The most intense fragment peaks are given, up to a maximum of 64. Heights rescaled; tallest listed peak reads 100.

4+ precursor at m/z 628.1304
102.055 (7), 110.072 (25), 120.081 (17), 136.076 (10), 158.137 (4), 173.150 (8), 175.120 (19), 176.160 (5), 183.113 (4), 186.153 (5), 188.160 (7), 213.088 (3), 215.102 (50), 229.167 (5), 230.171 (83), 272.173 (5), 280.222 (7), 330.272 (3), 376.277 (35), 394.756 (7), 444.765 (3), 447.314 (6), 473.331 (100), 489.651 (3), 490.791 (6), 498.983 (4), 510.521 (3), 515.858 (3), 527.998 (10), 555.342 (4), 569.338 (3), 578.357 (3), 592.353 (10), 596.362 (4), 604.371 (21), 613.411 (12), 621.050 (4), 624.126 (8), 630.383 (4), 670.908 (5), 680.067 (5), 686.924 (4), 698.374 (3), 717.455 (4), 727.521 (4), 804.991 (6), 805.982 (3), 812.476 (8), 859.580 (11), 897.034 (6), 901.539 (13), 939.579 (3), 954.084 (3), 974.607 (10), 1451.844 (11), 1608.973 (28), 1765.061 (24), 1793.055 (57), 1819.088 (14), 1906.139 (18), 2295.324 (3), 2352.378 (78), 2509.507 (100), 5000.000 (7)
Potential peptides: {"(+229.16)-K(+229.16)SNVSYK(+229.16)NPSLMPK(+229.16)": "99%"}
Modified residues: a TMT 6/10/11-plex tag on the N-terminus, a TMT 6/10/11-plex tag on K1, a TMT 6/10/11-plex tag on K7 and a TMT 6/10/11-plex tag on K14; Molecular formula: C102[13C]16H197N23[15N]4O29S; Calculated monoisotopic mass: 2508.4909 Da; Precursor error: +0.6 ppm; Explained intensity: 56%; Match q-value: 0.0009; Source protein: FACT complex subunit SPT16 (SUPT16H, Q9Y5B9); Location: 507-520; Order not shown by the fragments: K1-N3, V4-S5, P9-S10
Interpreted peaks:
- 136.076: imm(Y)
- 230.171: whole tag
- 376.277: y1
- 394.756: b3++
- 473.331: y2
- 498.983: b7+++
- 569.338: b6++
- 604.371: y3
- 686.924: y8++
- 717.455: y4
- 804.991: b8++
- 897.034: b10++
- 901.539: y6
- 974.607: b5
- 1608.973: b8
- 1765.061: a10
- 1793.055: b10
- 1906.139: b11
- 2509.507: prec

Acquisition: Species: Homo sapiens. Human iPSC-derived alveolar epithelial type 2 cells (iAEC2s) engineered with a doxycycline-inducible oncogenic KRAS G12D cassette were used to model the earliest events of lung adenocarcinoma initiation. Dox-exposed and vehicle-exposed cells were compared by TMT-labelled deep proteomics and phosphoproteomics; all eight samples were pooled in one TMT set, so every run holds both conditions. The proteins were cleaved with trypsin. Data were collected on Q Exactive HF-X. Peaks come from MaxQuant's processed lists, in which most multiply charged fragments are given as 1+.